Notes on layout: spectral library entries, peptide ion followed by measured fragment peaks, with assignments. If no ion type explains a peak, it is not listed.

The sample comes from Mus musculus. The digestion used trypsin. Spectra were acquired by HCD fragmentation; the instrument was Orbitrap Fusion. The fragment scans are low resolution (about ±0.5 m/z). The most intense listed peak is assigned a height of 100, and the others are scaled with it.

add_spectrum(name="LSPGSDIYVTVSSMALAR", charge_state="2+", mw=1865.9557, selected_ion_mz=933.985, peak_mz=[136.08, 173.08, 175.10, 201.12, 359.17, 442.31, 544.28, 670.25, 735.42, 736.39, 833.27, 834.24, 1034.58, 1035.64, 1114.62, 1197.69, 1198.65, 1310.69], abundance=[21, 8, 13, 10, 7, 10, 6, 9, 25, 11, 10, 100, 39, 19, 8, 56, 33, 13], assignment=["immonium Y", "a2", "y1", "b2", "y3", "b5", "y5-NH3", "b7", "y7", "y7 isotope", "b8", "y16++", "y10", "y10 isotope", "b11-H2O", "y11", "y11 isotope", "y12"])
Confidence: 0.99

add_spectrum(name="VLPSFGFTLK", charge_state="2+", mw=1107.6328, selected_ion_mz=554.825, peak_mz=[120.21, 129.08, 147.12, 185.18, 213.18, 361.18, 439.83, 448.94, 548.40, 565.35, 712.44, 713.41, 799.45, 800.43, 896.51], abundance=[13, 19, 13, 64, 19, 8, 7, 100, 8, 10, 22, 13, 41, 22, 55], assignment=["immonium F", "y1-H2O", "y1", "a2", "b2", "y3", "y8-H2O++", "y8++", "y5-NH3", "y5", "y6", "y6 isotope", "y7", "y7 isotope", "y8"])
Confidence: 0.99

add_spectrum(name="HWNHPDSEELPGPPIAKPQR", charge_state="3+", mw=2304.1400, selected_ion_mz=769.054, peak_mz=[175.16, 324.22, 400.30, 405.32, 438.10, 453.95, 482.48, 502.33, 531.05, 566.89, 623.47, 691.47, 760.17, 809.51, 810.51, 866.12, 906.58, 907.55, 963.54, 964.61, 991.65, 1060.62, 1061.64, 1132.51, 1133.44, 1217.52, 1245.54, 1246.52, 1399.59], abundance=[7, 9, 13, 7, 7, 70, 12, 11, 100, 65, 48, 22, 24, 28, 13, 15, 31, 19, 20, 9, 10, 50, 35, 13, 9, 7, 32, 22, 5], assignment=["y1", "b2", "y3", "y7++", "b3", "y8++", "y9++", "b8++", "y10++", "b9++", "b10++", "b12-H2O++", "y14++", "y7", "y7 isotope", "y16++", "y8", "y8 isotope", "y9", "y9 isotope", "y18++", "y10", "y10 isotope", "b9", "b9 isotope", "a10", "b10", "b10 isotope", "b12"])
Confidence: 0.99

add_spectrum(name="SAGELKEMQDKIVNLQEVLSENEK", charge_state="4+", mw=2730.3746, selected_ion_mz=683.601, peak_mz=[129.10, 131.14, 159.09, 216.16, 258.12, 345.15, 373.16, 390.21, 440.27, 458.30, 474.21, 502.23, 515.52, 519.21, 553.28, 606.29, 607.34, 719.38, 720.39, 772.65, 818.44, 829.09, 839.61, 947.44, 957.68, 974.43, 1075.51, 1089.64, 1090.53, 1199.56, 1330.69, 1429.68], abundance=[28, 28, 22, 9, 15, 10, 10, 15, 5, 6, 5, 8, 10, 15, 14, 77, 27, 100, 41, 59, 38, 41, 22, 51, 46, 12, 6, 10, 5, 4, 4, 3], assignment=["y1-H2O", "a2", "b2", "b3", "y2-H2O", "b4", "y3-NH3", "y3", "b5-H2O", "b5", "y8++", "y4-NH3", "b14+++", "y4", "b15+++", "y5", "y5 isotope", "y6", "y6 isotope", "b14++", "y7", "b15++", "y21+++", "y8", "b17++", "b9", "y9", "b10", "b10 isotope", "b11-H2O", "b12", "b13"])
Confidence: 0.99